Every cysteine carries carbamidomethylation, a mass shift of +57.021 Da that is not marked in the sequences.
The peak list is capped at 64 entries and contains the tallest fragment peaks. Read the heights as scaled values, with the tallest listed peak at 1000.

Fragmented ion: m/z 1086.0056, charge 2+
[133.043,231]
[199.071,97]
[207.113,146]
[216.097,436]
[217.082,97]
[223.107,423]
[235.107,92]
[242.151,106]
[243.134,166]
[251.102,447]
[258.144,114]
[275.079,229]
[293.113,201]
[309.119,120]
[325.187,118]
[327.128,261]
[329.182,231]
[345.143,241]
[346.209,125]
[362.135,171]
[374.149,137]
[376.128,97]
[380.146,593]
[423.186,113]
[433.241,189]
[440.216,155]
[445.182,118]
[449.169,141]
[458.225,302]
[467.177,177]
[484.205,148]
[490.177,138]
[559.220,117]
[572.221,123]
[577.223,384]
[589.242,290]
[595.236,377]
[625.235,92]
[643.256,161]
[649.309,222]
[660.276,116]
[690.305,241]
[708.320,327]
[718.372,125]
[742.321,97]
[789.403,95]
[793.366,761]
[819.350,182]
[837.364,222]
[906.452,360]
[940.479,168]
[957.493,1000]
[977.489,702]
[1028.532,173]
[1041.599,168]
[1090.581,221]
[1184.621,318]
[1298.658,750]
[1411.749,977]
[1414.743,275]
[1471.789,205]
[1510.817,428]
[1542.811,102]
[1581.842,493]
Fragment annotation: 133.043 -> immonium C(cam), 207.113 -> a2, 235.107 -> b2, 242.151 -> int(AIG), 258.144 -> y2-NH3, 325.187 -> int(PNL), 329.182 -> y3-NH3, 346.209 -> y3, 433.241 -> y4, 649.309 -> y6, 793.366 -> y8, 906.452 -> y9, 977.489 -> y10, 1090.581 -> y11, 1414.743 -> y14, 1471.789 -> y15, 1542.811 -> y16
Leading candidate: SFCSM[+15.9949]AGPNLIAIGSSESAQK
Conf.: confident, 99%
Runners-up: none close
PTMs: oxidation on M5 | Chemical formula: C90H147N25O33S2 | Theoretical neutral mass: 2170.0035 Da | Order not fixed by the main ion series: S1-F2, C3-M5, P8-L10, G14-S15, S16-E17, A19-K21

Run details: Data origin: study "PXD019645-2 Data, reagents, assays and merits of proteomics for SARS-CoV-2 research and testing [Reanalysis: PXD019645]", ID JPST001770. Proteins were cut into peptides with trypsin. Tandem mass spectra were obtained on Orbitrap Fusion Lumos.